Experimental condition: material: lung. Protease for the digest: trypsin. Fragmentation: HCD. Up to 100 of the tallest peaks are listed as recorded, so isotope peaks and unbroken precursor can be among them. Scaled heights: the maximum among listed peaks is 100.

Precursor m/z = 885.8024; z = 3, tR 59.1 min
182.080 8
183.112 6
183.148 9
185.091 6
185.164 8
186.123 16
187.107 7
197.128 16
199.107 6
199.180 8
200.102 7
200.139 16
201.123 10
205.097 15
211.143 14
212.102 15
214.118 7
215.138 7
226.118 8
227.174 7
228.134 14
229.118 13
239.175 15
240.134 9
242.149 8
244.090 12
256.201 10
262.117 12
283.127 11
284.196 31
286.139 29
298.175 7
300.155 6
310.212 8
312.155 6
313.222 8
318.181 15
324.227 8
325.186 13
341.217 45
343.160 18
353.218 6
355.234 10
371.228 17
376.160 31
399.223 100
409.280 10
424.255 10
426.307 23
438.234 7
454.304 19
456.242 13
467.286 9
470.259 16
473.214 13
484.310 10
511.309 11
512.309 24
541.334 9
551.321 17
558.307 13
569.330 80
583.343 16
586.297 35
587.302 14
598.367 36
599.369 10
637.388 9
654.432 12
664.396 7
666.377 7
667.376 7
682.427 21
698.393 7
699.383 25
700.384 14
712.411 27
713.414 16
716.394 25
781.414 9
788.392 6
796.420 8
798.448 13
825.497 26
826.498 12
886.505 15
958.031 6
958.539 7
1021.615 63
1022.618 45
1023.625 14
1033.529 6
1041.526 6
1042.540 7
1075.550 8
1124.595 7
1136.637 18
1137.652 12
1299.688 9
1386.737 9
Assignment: [Carbamidomethyl]-FGNPLLVQDVESYDPVLNPVLNR, probability 90%
Modified residues: carbamidomethylation on the N-terminus; Molecular formula: C120H187N31O37; Monoisotopic mass: 2654.3704 Da
Explained peaks: 1021.615 [y9]; 341.217 [internal-LVQ]; 1022.618 [y9 isotope]; 598.367 [y5]; 586.297 [b5]; 376.160 [b3]; 712.411 [y6]; 825.497 [y7]; 699.383 [b6]; 454.304 [internal-LLVQ]; 343.160 [internal-VQD]; 1136.637 [y10]; 713.414 [y6 isotope]; 205.097 [b1]; 587.302 [b5 isotope]; 1023.625 [y9 2nd isotope]; 700.384 [b6 isotope]; 325.186 [internal-NPL]; 473.214 [b4]; 456.242 [internal-LVQD]; 798.448 [b7]; 262.117 [b2]; 826.498 [y7 isotope]; 511.309 [y9++]; 599.369 [y5 isotope]; 424.255 [internal-PVLN]; 1299.688 [y11]; 1386.737 [y12]; 781.414 [b7-NH3]; 324.227 [internal-PLL]; 310.212 [internal-PVL]; 666.377 [internal-PLLVQD]; 1041.526 [b9]; 312.155 [internal-DPV]